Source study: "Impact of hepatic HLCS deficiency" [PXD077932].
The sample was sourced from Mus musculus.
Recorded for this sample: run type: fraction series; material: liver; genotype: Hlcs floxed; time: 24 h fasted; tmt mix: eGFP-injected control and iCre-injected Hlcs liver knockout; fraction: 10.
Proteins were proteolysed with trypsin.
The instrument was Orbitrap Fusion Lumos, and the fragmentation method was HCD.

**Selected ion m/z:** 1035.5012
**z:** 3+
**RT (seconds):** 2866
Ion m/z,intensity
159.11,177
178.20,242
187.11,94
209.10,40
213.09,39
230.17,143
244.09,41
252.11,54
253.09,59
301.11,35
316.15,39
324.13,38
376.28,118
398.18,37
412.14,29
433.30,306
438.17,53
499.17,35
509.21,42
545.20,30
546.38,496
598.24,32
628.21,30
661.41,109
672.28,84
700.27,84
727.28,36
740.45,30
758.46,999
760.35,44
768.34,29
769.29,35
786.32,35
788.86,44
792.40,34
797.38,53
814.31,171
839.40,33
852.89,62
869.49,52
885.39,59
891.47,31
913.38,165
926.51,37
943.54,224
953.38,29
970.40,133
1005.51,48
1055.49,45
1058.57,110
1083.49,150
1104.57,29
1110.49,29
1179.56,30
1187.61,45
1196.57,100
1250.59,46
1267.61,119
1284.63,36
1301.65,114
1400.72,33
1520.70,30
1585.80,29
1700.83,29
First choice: SVESC[Carbamidomethyl]HNVGLLAHDGQVNEDGQPDLGK[TMT6plex]
Probability correct: 99%
Not ruled out: none found
Chemical formula: C126[13C]4H207N38[15N]O47S
Calculated monoisotopic mass: 3103.4832 Da
Precursor mass error: -0.5 ppm
Matched intensity: 86%
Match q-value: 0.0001
From protein: Cytochrome c oxidase assembly factor 7 (Coa7, Q921H9)
Protein positions: 107-133
Observed mass: 3103.482 Da
Stretches of unproven order: S1-V2, S4-H6, G21-Q22
Labelled peaks: 376.28 y1, 433.30 y2, 546.38 y3, 661.41 y4, 758.46 y5, 943.54 y7, 1058.57 y8, 1187.61 y9, 1301.65 y10, 1400.72 y11, 1585.80 y13, 1700.83 y14, 187.11 b2, 316.15 b3, 700.27 b6, 814.31 b7, 913.38 b8, 970.40 b9, 1083.49 b10, 1196.57 b11, 1267.61 b12, 760.35 b14++, 788.86 b15++, 852.89 b16++, 740.45 y5-H2O, 869.49 y6-NH3, 926.51 y7-NH3, 1284.63 y10-NH3, 545.20 b5-H2O, 953.38 b9-NH3, 1250.59 b12-NH3, 159.11 a2, 672.28 a6, 786.32 a7, 885.39 a8, 1055.49 a10, 209.10 int. AH, 213.09 int. PD, 244.09 int. NE, 252.11 int. HN, 253.09 int. HD, 301.11 int. DGQ, 324.13 int. AHD, 412.14 int. C[Carbamidomethyl]HN, 438.17 int. HDGQ, 499.17 int. SC[Carbamidomethyl]HN, 230.17 cleaved tag